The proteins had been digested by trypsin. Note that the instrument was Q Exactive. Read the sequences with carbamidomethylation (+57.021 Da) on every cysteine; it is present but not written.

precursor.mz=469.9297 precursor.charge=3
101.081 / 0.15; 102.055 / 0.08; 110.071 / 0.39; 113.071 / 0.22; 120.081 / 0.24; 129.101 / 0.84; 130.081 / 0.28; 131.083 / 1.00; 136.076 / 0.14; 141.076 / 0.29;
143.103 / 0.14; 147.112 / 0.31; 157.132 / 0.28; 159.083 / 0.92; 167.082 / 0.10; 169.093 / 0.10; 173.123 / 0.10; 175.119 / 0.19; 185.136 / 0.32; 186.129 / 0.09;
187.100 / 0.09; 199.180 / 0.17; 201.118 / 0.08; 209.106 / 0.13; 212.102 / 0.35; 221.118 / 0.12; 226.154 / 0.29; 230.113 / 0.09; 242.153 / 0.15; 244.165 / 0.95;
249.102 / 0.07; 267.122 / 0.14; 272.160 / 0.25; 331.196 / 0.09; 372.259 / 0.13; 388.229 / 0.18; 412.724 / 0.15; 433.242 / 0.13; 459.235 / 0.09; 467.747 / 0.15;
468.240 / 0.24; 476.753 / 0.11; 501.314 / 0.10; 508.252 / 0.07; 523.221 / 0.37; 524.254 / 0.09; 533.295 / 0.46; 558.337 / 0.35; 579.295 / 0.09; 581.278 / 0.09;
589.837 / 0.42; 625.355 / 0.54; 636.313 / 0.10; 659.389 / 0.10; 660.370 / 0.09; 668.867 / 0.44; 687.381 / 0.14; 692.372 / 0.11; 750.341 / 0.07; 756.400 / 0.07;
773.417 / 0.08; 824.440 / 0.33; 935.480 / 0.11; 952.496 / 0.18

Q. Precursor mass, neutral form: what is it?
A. The calculation (m/z − 1.00728) × 3 returns 1406.767 Da.

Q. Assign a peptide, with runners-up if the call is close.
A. ASALIQHEWKPK (prob. 0.99)

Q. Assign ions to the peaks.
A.
131.083,a2
244.165,y2
129.101,y1-H2O
625.355,y10++
533.295,y8++
668.867,y11++
589.837,y9++
110.071,H immonium
212.102,b3-H2O
558.337,y4
824.440,y6
147.112,y1
226.154,y2-H2O
272.160,int SAL
468.240,y7-NH3++
952.496,y7
467.747,y7-H2O++
412.724,y6++
687.381,y5
372.259,y3
476.753,y7++
581.278,int HEWK
230.113,b3
102.055,E immonium
508.252,int IQHE